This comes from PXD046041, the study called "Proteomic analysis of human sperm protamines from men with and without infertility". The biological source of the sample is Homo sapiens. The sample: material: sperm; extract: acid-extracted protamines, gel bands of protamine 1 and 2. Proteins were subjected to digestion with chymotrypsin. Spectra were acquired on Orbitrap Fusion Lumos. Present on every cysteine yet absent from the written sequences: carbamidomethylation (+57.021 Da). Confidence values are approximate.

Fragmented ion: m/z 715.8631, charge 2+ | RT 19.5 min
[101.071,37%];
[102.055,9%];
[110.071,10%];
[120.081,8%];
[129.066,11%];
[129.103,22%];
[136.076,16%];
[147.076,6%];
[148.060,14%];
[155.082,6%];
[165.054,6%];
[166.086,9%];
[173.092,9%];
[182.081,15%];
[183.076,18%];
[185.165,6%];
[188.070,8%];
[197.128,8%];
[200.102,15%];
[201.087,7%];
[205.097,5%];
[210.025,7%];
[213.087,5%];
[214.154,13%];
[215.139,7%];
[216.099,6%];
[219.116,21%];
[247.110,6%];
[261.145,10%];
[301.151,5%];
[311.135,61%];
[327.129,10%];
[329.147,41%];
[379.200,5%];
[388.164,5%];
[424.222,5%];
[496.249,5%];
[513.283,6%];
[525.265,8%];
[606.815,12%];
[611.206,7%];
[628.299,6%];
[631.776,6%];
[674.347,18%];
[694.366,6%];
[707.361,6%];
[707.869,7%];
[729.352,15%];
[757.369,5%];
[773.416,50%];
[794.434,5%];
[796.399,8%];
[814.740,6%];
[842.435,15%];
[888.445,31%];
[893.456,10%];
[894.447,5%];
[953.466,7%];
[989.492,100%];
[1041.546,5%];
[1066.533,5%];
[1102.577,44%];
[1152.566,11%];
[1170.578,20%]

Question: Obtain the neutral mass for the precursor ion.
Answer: A neutral mass of 1429.712 Da follows from (m/z − 1.00728) × 2.

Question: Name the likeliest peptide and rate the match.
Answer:
1) EAQITDVRQEIE	confident, 99%

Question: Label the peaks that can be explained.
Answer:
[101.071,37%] [imm Q];
[102.055,9%] [a1];
[110.071,10%] [unknown];
[120.081,8%] [unknown];
[129.066,11%] [unknown];
[129.103,22%] [unknown];
[136.076,16%] [unknown];
[147.076,6%] [unknown];
[148.060,14%] [y1];
[155.082,6%] [unknown];
[165.054,6%] [unknown];
[166.086,9%] [unknown];
[173.092,9%] [a2];
[182.081,15%] [unknown];
[183.076,18%] [b2-H2O];
[185.165,6%] [unknown];
[188.070,8%] [unknown];
[197.128,8%] [int(IT-H2O)];
[200.102,15%] [int(AQ)];
[201.087,7%] [b2];
[205.097,5%] [unknown];
[210.025,7%] [unknown];
[213.087,5%] [unknown];
[214.154,13%] [unknown];
[215.139,7%] [int(IT)];
[216.099,6%] [unknown];
[219.116,21%] [unknown];
[247.110,6%] [unknown];
[261.145,10%] [y2];
[301.151,5%] [a3];
[311.135,61%] [b3-H2O];
[327.129,10%] [unknown];
[329.147,41%] [b3];
[379.200,5%] [unknown];
[388.164,5%] [unknown];
[424.222,5%] [b4-H2O];
[496.249,5%] [unknown];
[513.283,6%] [unknown];
[525.265,8%] [b5-H2O];
[606.815,12%] [y10-H2O++];
[611.206,7%] [unknown];
[628.299,6%] [unknown];
[631.776,6%] [unknown];
[674.347,18%] [y5];
[694.366,6%] [unknown];
[707.361,6%] [unknown];
[707.869,7%] [unknown];
[729.352,15%] [unknown];
[757.369,5%] [b7];
[773.416,50%] [y6];
[794.434,5%] [unknown];
[796.399,8%] [unknown];
[814.740,6%] [unknown];
[842.435,15%] [unknown];
[888.445,31%] [y7];
[893.456,10%] [unknown];
[894.447,5%] [unknown];
[953.466,7%] [unknown];
[989.492,100%] [y8];
[1041.546,5%] [unknown];
[1066.533,5%] [unknown];
[1102.577,44%] [y9];
[1152.566,11%] [b10-H2O];
[1170.578,20%] [b10]

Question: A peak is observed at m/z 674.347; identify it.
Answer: m/z 674.347: y5, the last 5 residues (RQEIE), charge 1+.

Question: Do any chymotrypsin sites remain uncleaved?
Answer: Zero missed sites.

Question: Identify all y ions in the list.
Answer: y1, y2, y5, y6, y7, y8 and y9.